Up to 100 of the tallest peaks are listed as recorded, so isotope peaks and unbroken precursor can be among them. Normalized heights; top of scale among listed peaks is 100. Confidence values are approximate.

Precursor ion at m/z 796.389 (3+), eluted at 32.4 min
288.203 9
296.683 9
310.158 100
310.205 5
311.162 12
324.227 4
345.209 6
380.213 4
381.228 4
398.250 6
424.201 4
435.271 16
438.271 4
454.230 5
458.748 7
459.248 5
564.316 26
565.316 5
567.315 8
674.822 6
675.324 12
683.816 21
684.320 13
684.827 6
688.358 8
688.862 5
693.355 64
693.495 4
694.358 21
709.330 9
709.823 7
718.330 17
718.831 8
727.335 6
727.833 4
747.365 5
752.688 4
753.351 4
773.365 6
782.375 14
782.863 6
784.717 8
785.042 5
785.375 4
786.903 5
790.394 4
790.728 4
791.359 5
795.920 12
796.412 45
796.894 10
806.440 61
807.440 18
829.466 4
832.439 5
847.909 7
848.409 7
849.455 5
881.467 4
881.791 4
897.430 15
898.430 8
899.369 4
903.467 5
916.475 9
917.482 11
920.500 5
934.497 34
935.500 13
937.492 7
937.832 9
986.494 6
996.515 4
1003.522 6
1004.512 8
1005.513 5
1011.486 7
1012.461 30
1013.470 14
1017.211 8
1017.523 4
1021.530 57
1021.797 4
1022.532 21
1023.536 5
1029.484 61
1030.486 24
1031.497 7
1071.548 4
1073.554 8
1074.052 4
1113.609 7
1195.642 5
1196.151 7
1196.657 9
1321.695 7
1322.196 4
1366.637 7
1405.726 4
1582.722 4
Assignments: y2 288.203, b3 324.227, y3 435.271, b4 438.271, internal PLNE 454.230, y7-H2O 2+ 458.748, y7-H2O 2+ 13C 459.248, y4 564.316, y4 13C 565.316, b5 567.315, b10-H2O 2+ 674.822, b10 2+ 683.816, b10 2+ 13C 684.320, b10 2+ 13C2 684.827, y9 2+ 688.358, y9 2+ 13C 688.862, y5 693.355, y5 13C 694.358, b11-H2O 2+ 718.330, b11-H2O 2+ 13C 718.831, b11 2+ 727.335, b11 2+ 13C 727.833, b12 2+ 791.359, y6 806.440, y6 13C 807.440, b13 2+ 847.909, b13 2+ 13C 848.409, b8 897.430, b8 13C 898.430, y7-H2O 916.475, y7-NH3 917.482, y7 934.497, y7 13C 935.500, y8-H2O 1003.522, y8-NH3 1004.512, y8-NH3 13C 1005.513, b9 1012.461, b9 13C 1013.470, y8 1021.530, y8 13C 1022.532, y8 13C2 1023.536, b10 1366.637
What it could be:
#1 IPLNESQDDK[Biotin]SQIEEFIR [90%]
Modifications: biotinylation on K10 | Bond coverage: 12 of 17 | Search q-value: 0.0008 | Measured neutral mass: 2386.145 Da | Stretches of unproven order: I1-L3, S6-D8, I17-R18

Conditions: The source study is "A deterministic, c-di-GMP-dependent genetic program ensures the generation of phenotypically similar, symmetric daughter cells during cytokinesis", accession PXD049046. Species sampled: Myxococcus xanthus. Conditions of this sample: material: cells; treatment: biotin 100 µM and cephalexin 35 µg/ml; time: 4 h; medium: 1% CTT liquid medium; extract: streptavidin enrichment of biotinylated proteins, on-bead tryptic digest. Protease for the digest: trypsin. Data were collected with HCD fragmentation on Orbitrap Exploris 480.